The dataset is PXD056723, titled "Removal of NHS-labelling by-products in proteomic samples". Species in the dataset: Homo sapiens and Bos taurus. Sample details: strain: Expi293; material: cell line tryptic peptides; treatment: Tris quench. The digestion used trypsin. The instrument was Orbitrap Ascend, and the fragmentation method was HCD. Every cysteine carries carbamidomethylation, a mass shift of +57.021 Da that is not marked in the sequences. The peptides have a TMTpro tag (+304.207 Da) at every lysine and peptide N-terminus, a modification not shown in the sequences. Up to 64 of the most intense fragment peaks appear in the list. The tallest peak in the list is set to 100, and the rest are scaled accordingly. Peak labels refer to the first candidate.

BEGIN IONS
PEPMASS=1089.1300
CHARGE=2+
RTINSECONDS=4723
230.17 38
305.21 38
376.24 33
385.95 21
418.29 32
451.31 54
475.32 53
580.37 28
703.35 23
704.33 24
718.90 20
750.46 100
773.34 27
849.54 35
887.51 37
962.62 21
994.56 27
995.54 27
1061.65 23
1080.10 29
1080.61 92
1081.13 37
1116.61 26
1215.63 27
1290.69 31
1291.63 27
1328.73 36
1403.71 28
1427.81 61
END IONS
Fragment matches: y1 +K (451.31) | y2 +E (580.37) | y4 +GL (750.46) | y5 +V (849.54) | y6 +L (962.62) | b1 +L (418.29) | b7 (1116.61) | b9 +VL (1328.73) | b10 +V (1427.81) | p-NH3²⁺ (1080.61) | tag ion (305.21)
Best hit: LNQNLNDVLVGLEK
Est. probability: 99%
Mods: only the fixed ones | Elemental formula: C84[13C]14H167N21[15N]4O29 | Calculated mass: 2176.2713 Da | Mass error: -11.9 ppm | Explained intensity: 50% | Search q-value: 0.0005 | Observed mass: 2176.245 Da | Order not fixed by the main ion series: N2-D7, G11-L12